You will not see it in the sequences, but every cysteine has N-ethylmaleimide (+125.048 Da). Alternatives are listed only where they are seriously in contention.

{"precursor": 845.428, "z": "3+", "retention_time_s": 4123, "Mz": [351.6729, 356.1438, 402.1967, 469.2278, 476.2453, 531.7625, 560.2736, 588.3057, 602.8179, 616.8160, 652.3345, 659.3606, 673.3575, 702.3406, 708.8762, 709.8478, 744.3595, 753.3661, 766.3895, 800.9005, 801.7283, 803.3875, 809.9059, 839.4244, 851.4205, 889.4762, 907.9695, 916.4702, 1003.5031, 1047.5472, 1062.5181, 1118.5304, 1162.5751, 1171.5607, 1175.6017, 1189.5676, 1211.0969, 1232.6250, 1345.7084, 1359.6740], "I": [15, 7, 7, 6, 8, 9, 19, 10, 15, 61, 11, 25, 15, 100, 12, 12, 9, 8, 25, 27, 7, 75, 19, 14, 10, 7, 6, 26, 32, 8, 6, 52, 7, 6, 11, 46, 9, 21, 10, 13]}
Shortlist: {"IPEELVHASAQGLADSLTPEETAR": "confident"}
Modified residues: none
Elemental formula: C108H176N30O40
Bond coverage: 14 of 23
Ion assignments:
* 476.25 = y4
* 702.34 = y6
* 351.67 = y6^2+
* 803.39 = y7
* 402.20 = y7^2+
* 916.47 = y8
* 1003.50 = y9
* 1118.53 = y10
* 1189.57 = y11
* 1359.67 = y13
* 1162.58 = y22^2+
* 1211.10 = y23^2+
* 469.23 = b4
* 889.48 = b8
* 1047.55 = b10
* 1175.60 = b11
* 588.31 = b11^2+
* 1232.63 = b12
* 616.82 = b12^2+
* 1345.71 = b13
* 673.36 = b13^2+
* 708.88 = b14^2+
* 766.39 = b15^2+
* 809.91 = b16^2+
* 1171.56 = y11-18
* 800.90 = b16-18^2+
* 907.97 = b18-18^2+
* 839.42 = precursor-18^3+
* 356.14 = internal-PEE

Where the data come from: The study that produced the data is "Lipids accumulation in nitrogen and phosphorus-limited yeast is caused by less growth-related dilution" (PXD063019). Species in the dataset: Yarrowia lipolytica and Rhodotorula toruloides. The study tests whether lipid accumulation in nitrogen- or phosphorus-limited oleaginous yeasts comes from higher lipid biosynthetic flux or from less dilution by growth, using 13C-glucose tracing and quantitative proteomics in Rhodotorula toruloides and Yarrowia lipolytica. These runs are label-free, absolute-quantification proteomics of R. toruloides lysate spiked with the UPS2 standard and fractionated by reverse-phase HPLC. Sample conditions: strain: IFO0880; material: cells; method: label-free data-dependent acquisition, Orbitrap Fusion Lumos. Protease: trypsin. Frag. method: HCD.